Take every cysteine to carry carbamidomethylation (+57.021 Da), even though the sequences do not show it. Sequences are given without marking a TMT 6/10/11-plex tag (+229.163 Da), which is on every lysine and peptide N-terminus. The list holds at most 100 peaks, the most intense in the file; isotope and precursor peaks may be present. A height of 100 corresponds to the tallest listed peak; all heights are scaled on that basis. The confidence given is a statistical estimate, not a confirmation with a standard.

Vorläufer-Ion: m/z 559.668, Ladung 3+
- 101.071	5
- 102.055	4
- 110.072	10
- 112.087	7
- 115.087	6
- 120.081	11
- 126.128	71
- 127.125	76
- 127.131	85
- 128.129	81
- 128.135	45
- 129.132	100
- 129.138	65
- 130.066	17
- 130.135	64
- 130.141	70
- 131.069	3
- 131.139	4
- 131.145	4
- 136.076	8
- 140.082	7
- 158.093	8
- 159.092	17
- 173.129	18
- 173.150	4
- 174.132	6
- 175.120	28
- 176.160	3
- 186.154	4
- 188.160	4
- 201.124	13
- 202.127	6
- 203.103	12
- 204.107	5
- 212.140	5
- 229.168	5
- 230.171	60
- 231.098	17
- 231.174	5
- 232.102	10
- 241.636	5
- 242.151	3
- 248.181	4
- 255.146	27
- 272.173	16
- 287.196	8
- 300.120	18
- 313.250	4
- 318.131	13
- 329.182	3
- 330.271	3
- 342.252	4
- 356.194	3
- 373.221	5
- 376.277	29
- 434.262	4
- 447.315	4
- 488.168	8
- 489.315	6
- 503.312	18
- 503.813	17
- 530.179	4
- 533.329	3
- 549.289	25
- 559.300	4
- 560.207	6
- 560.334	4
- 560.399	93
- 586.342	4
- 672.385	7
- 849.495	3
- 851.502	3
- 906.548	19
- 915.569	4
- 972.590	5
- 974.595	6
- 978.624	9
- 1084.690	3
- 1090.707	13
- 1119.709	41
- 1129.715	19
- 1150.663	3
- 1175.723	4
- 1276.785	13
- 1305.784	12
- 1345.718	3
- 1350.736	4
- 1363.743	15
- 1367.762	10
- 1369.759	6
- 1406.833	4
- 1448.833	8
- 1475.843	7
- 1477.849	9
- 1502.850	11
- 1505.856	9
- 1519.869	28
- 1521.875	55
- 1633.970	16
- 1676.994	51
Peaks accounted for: y1 (175.120), y2 (272.173), y3 (373.221), y5 (672.385), b1 (287.196), b2 (434.262), b3 (549.289), b4 (906.548), b5++ (503.312), y1-NH3 (158.093), y2-NH3 (255.146), y3-NH3 (356.194), prec (1676.994), imm. R-NH3 (112.087), imm. F (120.081), imm. W (159.092), whole tag (230.171), reporter (126.128), reporter (127.125), reporter (127.131), reporter (128.129), reporter (128.135), reporter (129.132), reporter (129.138), reporter (130.135), reporter (130.141), reporter (131.139), reporter (131.145), whole tag isotope (231.174), b5++ isotope (503.813)
Peptide matches: {"GFDKVLWTPR": 0.99}
Elemental formula: C74[13C]8H127N17[15N]2O18
Cleavages seen: 8 of 9
From protein: Galactose mutarotase (GALM, Q96C23)

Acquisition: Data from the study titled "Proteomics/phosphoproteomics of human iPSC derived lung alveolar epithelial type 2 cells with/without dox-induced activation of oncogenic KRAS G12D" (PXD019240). Source organism: Homo sapiens. The proteins were cleaved with trypsin. MS/MS acquired on Q Exactive HF-X. Fragment peaks have been charge-reduced to 1+ wherever their charge could be determined.